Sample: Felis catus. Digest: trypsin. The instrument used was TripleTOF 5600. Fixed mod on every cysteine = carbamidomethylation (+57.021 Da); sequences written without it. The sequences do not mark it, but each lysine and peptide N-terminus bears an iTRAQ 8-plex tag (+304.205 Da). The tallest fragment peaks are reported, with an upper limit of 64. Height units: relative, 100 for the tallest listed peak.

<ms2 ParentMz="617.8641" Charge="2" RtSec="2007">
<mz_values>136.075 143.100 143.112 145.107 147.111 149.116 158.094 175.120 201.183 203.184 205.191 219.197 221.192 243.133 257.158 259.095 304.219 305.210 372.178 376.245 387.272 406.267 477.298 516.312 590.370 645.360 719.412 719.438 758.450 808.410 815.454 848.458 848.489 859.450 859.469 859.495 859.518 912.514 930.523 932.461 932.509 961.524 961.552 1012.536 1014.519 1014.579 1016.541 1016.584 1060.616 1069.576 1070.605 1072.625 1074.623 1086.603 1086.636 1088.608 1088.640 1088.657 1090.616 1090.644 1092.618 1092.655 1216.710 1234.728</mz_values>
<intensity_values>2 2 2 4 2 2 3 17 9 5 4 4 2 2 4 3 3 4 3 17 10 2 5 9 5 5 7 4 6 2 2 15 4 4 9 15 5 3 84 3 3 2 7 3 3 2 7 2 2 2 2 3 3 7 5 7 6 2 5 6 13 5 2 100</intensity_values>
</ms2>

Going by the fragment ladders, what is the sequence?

The precursor is at m/z 617.8641, its charge is 2+, and its neutral mass is 1233.714 Da.

y fragments, read from the C-terminus, starting with one water and one proton (19.018):
y1 175.120: +156.102 = R
y3 387.272: +212.152 = a gap, perhaps L/I + V
y4 516.312: +129.040 = E
y5 645.360: +129.048 = E
y6 758.450: +113.090 = L/I
y7 859.495: +101.045 = T
From: last y ion; to: whole peptide (MH+); difference: 375.23 = A with the terminal +304.21

b ions in order from the N-terminus, measured from a proton (1.007):
b1 376.245: +375.238 = A with the terminal +304.21
b2 477.298: +101.053 = T
b3 590.370: +113.072 = L/I
b4 719.412: +129.042 = E
b5 848.458: +129.046 = E
b6 961.552: +113.094 = L/I
b7 1060.616: +99.064 = V
The whole peptide (MH+ - H2O) lies 156.09 above the last b ion, matching R

ATLEELVR, calculated mass 1233.724 Da, is the peptide that was matched. Caveat: nothing in these steps tells L from I.

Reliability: confident, 99%
Fragment ions:
y1-NH3	158.094
y1	175.120
y2-NH3	257.158
internal-LEE	372.178
b1	376.245
y3	387.272
b2	477.298
y4	516.312
b3	590.370
y5	645.360
b4	719.412
y6	758.450
b5	848.458
y7	859.495
b6	961.552
b7	1060.616
precursor	1234.728